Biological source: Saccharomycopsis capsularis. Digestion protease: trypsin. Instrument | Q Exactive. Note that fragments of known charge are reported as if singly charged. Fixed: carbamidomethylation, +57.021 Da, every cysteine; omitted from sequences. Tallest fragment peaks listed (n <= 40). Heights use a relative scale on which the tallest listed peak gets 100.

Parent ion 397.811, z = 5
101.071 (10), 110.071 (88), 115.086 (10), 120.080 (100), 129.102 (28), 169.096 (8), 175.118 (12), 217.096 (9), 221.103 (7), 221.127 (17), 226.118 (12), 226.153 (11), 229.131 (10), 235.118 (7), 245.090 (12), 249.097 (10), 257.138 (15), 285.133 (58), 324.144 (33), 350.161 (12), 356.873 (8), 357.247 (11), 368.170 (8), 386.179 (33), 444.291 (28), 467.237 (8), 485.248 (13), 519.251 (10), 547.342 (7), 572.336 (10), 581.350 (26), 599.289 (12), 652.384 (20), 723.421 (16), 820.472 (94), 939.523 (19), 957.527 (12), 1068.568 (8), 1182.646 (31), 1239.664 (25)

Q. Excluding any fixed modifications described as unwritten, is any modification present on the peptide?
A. The answer is no.

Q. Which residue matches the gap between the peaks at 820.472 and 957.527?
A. Subtraction gives 137.055, which matches the residue mass of histidine (H) (137.059).

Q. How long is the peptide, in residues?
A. Number of residues: 18.

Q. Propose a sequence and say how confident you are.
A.
* HFTVNFGPQHPAAHGVLR, 0.99

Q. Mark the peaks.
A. immonium Q at 101.071, immonium H at 110.071, immonium F at 120.080, PA internal at 169.096, y1 at 175.118, PQ internal at 226.118, HP internal at 235.118, a2 at 257.138, b2 at 285.133, b3-H2O at 368.170, b3 at 386.179, y4 at 444.291, b4-H2O at 467.237, b4 at 485.248, y5 at 581.350, b5 at 599.289, y6 at 652.384, y7 at 723.421, y8 at 820.472, y9 at 957.527, y10-NH3 at 1068.568, y11 at 1182.646, y12 at 1239.664

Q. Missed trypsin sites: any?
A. There are none.

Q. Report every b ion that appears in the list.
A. b2, b3, b4 and b5.

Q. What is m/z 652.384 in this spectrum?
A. The ion y6 accounts for m/z 652.384: the last 6 residues (AHGVLR), charge 1+.